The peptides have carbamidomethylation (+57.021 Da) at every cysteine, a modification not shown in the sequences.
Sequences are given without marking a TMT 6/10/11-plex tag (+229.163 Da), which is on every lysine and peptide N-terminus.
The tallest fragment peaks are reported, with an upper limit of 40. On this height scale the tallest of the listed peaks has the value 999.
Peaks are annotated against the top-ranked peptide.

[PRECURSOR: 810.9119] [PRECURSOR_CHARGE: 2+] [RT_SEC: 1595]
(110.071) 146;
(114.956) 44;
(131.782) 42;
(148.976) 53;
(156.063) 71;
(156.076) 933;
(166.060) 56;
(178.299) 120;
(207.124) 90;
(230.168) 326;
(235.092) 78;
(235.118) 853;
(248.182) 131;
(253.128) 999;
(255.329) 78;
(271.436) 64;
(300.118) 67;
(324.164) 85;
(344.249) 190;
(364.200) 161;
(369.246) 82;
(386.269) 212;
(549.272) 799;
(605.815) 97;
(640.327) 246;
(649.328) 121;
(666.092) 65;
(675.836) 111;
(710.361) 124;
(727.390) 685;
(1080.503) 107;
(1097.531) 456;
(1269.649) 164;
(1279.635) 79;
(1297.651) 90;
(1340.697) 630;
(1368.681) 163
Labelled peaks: 253.13 [y(2)]; 156.08 [y(1)]; 235.12 [y(2)-18]; 549.27 [b(8)^2+]; 727.39 [b(4)]; 1340.70 [a(11)]; 1097.53 [b(8)]; 230.17 [cleaved tag]; 640.33 [b(10)-18^2+]; 386.27 [b(1)]; 1269.65 [a(10)]; 1368.68 [b(11)]; 110.07 [H immonium]; 710.36 [b(4)-17]; 649.33 [b(10)^2+]; 675.84 [b(11)-18^2+]; 1080.50 [b(8)-17]; 605.82 [b(9)^2+]; 1297.65 [b(10)]; 324.16 [y(3)]; 1279.64 [b(10)-18]; 300.12 [int(PSD)]
Sequences that fit: {"RPEDAPSDLSAPH": "very strong, 99%"}
Molecular formula: C66[13C]4H110N19[15N]O24 | Precursor mass error: -0.9 ppm | Matched intensity: 85% | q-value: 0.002 | Source protein: Serine/threonine-protein phosphatase 4 regulatory subunit 1 (Ppp4r1, Q8K2V1) | Protein positions: 362-374 | Cleavage: one end was not made by the enzyme

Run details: Organisms in this study: Homo sapiens and Mus musculus. Conditions of this sample: method: TMT isobaric labelling, high pH reversed-phase fractionation, nanoLC-MS/MS DDA; fraction: fraction 3. Protease: trypsin. Fragmentation was carried out by HCD.